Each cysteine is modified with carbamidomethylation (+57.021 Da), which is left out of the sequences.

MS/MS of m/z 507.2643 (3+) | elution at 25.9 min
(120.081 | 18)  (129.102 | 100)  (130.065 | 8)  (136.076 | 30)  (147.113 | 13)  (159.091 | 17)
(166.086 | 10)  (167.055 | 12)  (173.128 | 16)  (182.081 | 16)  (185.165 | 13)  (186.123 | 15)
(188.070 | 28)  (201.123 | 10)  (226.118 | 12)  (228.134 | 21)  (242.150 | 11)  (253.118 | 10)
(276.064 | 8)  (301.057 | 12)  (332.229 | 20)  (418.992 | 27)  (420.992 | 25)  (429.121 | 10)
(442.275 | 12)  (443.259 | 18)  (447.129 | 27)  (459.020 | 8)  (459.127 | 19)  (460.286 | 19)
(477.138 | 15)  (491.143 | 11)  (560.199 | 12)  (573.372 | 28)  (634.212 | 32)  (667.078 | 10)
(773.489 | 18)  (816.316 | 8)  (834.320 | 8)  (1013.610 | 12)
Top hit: DKDCDLSIIQGKK
Confidence: 0.99
PTMs: only the fixed ones | Molecular formula: C63H110N18O23S | Mass error: -0.1 ppm | Explained intensity: 40% | Bonds covered: 7 of 12 | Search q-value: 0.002 | Protein's organism: Pseudomonas aeruginosa | Termini: one end was not made by the enzyme | Residues whose order the peaks leave open: D1-D5, G11-K12
Peak identities: 129.102 -> y1-H2O | 147.113 -> y1 | 226.118 -> b2-H2O | 332.229 -> y3 | 442.275 -> y4-H2O | 443.259 -> y4-NH3 | 460.286 -> y4 | 573.372 -> y5 | 634.212 -> b5 | 773.489 -> y7 | 816.316 -> b7-H2O | 834.320 -> b7

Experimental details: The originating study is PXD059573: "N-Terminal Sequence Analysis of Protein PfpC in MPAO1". The sample material stems from Pseudomonas aeruginosa PAO1. Recorded for this sample: strain: MPAO1; extract: in-gel protease digest. Enzyme used for proteolysis: chymotrypsin. The data come from Q Exactive HF.